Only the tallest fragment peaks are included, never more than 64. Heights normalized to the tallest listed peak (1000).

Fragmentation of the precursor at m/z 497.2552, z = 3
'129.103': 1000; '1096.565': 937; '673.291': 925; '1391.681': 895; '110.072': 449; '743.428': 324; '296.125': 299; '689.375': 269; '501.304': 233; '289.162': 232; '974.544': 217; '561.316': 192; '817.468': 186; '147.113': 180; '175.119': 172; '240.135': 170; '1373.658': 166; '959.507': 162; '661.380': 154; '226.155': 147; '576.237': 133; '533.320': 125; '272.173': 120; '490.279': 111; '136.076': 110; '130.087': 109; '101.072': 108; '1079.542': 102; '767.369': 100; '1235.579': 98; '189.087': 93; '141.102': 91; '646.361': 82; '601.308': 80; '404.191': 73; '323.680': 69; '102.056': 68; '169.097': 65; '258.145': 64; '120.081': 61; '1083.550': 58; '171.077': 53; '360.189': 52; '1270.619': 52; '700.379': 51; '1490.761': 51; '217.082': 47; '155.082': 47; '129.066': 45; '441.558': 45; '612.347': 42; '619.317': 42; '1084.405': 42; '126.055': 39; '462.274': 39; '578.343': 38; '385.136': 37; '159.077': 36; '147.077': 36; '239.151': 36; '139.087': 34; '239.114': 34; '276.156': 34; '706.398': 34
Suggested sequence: RLGYAQKPGDDNR - 99%
Modifications: none
Monoisotopic mass: 1488.7433 Da
Precursor error: +0.3 ppm
Intensity explained: 29%
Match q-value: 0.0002
Organism: Trypanosoma brucei
Measured neutral mass: 1488.744 Da
Order not shown by the fragments: R1-Y4, G9-D10
Labelled peaks:
| m/z | ion |
|---|---|
| 175.119 | y1 +R |
| 289.162 | y2 +N |
| 404.191 | y3 +D |
| 576.237 | y5 +GD |
| 673.291 | y6 +P |
| 490.279 | b4 |
| 561.316 | b5 +A |
| 689.375 | b6 +Q |
| 817.468 | b7 +K |
| 601.308 | b11^2 |
| 533.320 | a5 |
| 661.380 | a6 |
| 385.136 | int PGDD |
| 101.072 | imm. Q |
| 136.076 | imm. Y |

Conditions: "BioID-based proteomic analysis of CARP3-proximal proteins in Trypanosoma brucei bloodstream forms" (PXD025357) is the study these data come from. The biological material was derived from Trypanosoma brucei. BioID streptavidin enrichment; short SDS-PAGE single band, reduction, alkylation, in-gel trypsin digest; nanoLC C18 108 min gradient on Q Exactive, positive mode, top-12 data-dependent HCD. The digest was prepared with trypsin. For these measurements the instrument was Q Exactive. Fragment peaks have been charge-reduced to 1+ wherever their charge could be determined.